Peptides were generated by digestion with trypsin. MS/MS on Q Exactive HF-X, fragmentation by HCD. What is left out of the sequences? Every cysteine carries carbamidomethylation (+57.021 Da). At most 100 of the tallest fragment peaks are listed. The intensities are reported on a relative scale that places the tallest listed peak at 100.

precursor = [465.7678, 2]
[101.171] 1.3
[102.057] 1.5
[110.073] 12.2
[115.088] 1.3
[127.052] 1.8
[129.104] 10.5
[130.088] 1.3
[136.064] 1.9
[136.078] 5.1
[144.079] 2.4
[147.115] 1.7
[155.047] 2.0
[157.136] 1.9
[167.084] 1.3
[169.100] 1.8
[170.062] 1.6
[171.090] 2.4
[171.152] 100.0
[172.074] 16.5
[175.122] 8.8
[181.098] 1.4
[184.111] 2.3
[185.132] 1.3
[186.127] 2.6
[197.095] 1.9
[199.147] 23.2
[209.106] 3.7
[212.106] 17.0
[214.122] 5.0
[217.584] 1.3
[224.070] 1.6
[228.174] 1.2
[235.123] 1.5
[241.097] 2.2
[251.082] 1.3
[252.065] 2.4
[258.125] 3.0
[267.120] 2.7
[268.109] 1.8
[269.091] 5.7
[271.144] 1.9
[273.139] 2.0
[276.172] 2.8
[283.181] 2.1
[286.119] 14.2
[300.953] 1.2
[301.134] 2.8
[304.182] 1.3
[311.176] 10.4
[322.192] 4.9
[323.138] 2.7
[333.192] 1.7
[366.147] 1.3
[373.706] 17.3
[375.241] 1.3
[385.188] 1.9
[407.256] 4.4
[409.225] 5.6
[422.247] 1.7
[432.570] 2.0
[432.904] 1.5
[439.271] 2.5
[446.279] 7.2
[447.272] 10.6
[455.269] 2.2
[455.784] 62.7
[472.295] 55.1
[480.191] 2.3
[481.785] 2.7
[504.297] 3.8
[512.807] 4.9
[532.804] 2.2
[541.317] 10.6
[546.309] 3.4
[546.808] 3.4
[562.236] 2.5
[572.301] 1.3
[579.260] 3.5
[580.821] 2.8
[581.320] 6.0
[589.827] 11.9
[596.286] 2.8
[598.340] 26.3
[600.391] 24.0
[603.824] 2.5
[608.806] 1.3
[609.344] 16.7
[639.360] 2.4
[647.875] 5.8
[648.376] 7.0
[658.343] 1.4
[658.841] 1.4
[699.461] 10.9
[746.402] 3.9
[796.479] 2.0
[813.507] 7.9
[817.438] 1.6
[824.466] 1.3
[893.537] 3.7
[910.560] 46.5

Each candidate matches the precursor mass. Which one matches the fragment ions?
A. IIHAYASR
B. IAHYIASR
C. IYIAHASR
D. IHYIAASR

Candidate B. In terms of matched b and y ions, the counts are 5 for A, 11 for B, 6 for C and 5 for D.

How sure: firm, 99%
Ions assigned: b(5) (598.34), y(6)^2 (373.71), y(5) (609.34), immonium H (110.07), y(1) (175.12), y(4) (446.28), y(7)^2 (409.23), immonium Y (136.08), b(3) (322.19), y(6) (746.40), a(2) (157.14), y(3) (333.19), y(7) (817.44), b(2) (185.13), b(3)-18 (304.18)
Probable co-eluting peptide: VVNGNPNVKPVTR/3 at m/z 465.27, with b(2) (199.15), y(2) (276.17), y(3) (375.24), y(4) (472.30), y(5) (600.39), y(6) (699.46), y(7) (813.51), y(8) (910.56)